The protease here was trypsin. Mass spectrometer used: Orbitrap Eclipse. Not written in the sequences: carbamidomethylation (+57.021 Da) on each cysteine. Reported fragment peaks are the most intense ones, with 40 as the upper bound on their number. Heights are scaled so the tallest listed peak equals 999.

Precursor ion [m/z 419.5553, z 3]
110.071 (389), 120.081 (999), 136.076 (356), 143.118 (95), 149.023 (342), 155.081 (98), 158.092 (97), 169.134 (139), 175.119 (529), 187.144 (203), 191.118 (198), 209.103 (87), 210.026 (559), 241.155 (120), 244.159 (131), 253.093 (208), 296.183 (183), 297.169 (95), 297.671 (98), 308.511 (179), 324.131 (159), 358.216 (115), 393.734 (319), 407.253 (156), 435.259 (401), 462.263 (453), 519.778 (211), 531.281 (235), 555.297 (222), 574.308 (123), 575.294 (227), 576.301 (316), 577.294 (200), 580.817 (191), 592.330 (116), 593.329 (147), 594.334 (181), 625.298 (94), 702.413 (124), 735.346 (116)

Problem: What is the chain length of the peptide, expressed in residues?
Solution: 11 residues long.

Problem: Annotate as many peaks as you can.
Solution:
120.081	F immonium
175.119	y1
462.263	y8++
110.071	H immonium
393.734	y7++
555.297	y10++
519.778	y9++
191.118	a2
308.511	y8+++
324.131	internal-ADH
244.159	y4++
358.216	y6++
158.092	y1-NH3

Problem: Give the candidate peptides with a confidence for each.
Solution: FADHAVEVGRR (confidence 99%)